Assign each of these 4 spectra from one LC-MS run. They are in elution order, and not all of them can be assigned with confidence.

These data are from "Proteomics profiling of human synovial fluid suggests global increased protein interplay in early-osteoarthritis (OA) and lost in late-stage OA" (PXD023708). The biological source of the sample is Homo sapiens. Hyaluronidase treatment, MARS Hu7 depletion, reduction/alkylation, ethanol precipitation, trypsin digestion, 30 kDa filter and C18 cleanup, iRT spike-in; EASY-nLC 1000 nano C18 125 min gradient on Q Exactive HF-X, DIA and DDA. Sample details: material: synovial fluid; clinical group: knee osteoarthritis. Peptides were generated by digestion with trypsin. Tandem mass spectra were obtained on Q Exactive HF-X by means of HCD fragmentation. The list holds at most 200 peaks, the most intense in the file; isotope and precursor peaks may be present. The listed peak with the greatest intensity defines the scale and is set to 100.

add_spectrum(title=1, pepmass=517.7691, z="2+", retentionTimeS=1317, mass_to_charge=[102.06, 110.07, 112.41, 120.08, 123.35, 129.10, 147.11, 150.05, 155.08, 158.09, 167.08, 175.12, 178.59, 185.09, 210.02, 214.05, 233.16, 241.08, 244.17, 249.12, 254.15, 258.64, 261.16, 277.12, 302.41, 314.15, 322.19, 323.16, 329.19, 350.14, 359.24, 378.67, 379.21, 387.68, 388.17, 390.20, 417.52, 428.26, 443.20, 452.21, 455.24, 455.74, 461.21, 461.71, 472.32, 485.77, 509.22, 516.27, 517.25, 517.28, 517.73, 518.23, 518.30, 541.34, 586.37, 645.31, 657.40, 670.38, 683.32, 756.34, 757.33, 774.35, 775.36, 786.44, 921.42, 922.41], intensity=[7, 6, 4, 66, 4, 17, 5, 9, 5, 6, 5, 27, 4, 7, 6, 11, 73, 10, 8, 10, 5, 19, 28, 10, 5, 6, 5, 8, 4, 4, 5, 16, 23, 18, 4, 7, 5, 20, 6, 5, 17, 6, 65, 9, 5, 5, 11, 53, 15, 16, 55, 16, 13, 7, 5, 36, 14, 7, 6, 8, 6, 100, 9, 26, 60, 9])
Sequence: TM[+15.9949]EANLALR - highly likely, 90%
Mass error: +1.0 ppm
Source protein: Complement C2 (C2, P06681)
Protein positions: 585-593
Labelled peaks: imm. E 102.06; y1-NH3 158.09; y1 175.12; b2-CH4SO 185.09; a3 350.14; y3 359.24; y4 472.32; prec-CH4SO(2+) 485.77; y5 586.37; y6 657.40; y7 786.44

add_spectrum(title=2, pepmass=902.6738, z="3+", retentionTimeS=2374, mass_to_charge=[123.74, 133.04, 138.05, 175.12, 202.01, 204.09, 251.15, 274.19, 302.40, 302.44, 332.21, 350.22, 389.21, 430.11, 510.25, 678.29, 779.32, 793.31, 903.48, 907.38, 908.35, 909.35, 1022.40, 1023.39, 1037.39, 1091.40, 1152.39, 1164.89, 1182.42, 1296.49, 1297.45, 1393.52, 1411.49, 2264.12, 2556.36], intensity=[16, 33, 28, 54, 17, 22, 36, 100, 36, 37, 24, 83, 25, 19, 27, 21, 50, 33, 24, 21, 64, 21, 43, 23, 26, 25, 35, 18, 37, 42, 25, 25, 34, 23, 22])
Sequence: HLVC[+57.0215]N[-17.0265]GDQDC[+57.0215]LDGSDEDDC[+57.0215]EDVR - more likely than not, 70%
Labelled peaks: imm. C(cam) 133.04; y1 175.12; b2 251.15; y2 274.19; b3-H2O 332.21; b3 350.22; y3 389.21; b4 510.25; y5 678.29; b7 779.32; y6 793.31; b8 907.38; y7 908.35; y7+i 909.35; b9 1022.40; y8 1037.39; y9 1152.39; b10 1182.42; y11 1296.49; b12-NH3 1393.52; y12 1411.49

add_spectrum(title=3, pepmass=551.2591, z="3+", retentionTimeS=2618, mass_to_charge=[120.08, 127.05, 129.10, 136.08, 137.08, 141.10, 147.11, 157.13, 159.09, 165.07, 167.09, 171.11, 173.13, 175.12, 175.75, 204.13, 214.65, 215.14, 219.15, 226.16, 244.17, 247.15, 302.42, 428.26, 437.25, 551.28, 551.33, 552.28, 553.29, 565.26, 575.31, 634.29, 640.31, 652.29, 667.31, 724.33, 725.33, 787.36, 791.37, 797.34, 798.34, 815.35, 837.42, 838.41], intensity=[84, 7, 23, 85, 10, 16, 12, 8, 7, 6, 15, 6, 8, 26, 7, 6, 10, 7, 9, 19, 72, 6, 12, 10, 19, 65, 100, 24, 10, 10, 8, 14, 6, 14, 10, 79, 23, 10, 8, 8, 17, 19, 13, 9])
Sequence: KTYD[+57.0215]SYLGDDYVR - less likely, 35%; alternatively K[+57.0215]TYDSYLGDDYVR - less likely, 30%; alternatively [+57.0215]-KTYDSYLGDDYVR - less likely, 5%
The peaks do not settle the modification site.
Labelled peaks under the best match: imm. Y 136.08; imm. Y+i 137.08; y1 175.12; y3 437.25; b4 565.26; b5-H2O 634.29; b5 652.29; y5 667.31; y6 724.33; y6+i 725.33; a6 787.36; b6-H2O 797.34; b6-NH3 798.34; b6 815.35; y7 837.42; y7+i 838.41

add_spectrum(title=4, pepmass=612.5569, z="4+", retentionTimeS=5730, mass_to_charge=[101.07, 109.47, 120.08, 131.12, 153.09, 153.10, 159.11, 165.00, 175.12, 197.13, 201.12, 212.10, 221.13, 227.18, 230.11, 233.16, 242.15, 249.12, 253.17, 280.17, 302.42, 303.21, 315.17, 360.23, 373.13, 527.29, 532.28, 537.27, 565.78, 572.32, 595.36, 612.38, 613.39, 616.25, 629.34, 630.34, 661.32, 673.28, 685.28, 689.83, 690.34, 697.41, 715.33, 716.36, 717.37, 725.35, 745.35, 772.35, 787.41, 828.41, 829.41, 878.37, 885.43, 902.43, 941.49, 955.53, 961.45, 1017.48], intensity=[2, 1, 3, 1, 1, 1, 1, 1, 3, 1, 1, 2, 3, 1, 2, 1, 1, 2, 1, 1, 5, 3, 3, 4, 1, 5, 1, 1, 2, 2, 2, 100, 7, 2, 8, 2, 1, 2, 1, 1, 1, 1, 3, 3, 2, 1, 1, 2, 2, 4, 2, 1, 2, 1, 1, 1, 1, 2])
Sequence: DKDQEVLLQTFLDDASPGDK[+57.0215]R - more likely than not, 70%
Labelled peaks: imm. Q 101.07; imm. F 120.08; y1 175.12; internal-QT-H2O 212.10; internal-TF-CO 221.13; internal-LL 227.18; internal-QT 230.11; internal-LQ 242.15; internal-TF 249.12; y5(2+) 315.17; y2 360.23; internal-DQE 373.13; y4 532.28; y10(2+) 565.78; b5 616.25; y5 629.34; y5+i 630.34; y12(2+) 689.83; y12(2+)+i 690.34; b6 715.33; y6 716.36; y6+i 717.37; y13-NH3(2+) 745.35; y7 787.41; b7 828.41; b7+i 829.41; y8 902.43; b8 941.49